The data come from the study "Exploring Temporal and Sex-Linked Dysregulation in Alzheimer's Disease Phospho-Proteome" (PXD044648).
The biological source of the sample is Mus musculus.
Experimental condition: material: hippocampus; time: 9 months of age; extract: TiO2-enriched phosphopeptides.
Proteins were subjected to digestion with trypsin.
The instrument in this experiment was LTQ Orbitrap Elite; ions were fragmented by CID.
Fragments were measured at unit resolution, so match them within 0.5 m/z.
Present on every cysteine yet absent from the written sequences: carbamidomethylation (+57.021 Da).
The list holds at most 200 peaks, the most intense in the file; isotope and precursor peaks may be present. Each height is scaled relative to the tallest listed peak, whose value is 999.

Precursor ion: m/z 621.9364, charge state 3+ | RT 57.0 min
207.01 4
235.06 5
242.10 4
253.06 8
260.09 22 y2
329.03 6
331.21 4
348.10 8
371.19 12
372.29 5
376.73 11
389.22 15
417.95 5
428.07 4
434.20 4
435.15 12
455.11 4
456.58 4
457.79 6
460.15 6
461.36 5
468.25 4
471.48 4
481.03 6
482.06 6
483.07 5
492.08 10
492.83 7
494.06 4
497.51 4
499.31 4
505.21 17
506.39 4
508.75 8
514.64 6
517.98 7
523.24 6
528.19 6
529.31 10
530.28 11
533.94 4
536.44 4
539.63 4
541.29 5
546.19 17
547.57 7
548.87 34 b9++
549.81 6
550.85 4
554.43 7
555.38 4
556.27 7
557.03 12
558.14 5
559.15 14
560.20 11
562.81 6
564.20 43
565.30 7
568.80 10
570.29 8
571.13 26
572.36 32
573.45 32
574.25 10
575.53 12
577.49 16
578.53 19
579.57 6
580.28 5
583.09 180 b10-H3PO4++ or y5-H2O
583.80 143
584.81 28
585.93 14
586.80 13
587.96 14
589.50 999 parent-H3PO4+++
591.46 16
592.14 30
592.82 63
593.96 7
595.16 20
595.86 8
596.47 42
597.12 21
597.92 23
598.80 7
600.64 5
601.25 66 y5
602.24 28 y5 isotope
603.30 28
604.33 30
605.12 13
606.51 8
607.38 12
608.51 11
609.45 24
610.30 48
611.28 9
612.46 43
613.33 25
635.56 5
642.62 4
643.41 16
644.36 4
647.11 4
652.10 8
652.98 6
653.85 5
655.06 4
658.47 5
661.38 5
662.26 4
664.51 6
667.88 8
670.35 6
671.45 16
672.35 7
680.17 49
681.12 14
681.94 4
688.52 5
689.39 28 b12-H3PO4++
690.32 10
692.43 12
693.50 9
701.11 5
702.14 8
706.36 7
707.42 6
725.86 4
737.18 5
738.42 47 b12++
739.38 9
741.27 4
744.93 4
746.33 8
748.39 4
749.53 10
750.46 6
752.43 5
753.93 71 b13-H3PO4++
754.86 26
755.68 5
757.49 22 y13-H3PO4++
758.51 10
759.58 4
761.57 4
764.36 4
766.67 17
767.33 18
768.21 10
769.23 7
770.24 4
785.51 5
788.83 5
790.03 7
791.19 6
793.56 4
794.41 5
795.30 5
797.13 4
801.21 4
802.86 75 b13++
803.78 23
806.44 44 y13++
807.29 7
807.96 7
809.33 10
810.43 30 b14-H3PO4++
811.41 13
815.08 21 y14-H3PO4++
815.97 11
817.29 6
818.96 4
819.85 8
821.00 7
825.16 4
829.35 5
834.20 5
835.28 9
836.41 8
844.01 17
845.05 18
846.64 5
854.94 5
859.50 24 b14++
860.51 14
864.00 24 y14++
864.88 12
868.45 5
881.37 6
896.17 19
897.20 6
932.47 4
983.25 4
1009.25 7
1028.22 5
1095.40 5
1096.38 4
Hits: {"HDLDRDCALS(ph)PDELK": "almost certain, 99%"}
Modifications: phosphorylation on S10 | Calculated monoisotopic mass: 1862.7870 Da | Precursor mass error: +0.2 ppm | Explained intensity: 46% | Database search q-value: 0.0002 | Protein match: Mitochondrial Rho GTPase 1 (Rhot1, Q8BG51) | Residues: 329-343 | Species: Mus musculus | Neutral mass: 1862.787 Da | Order taken from the database: L3-L9, P11-D12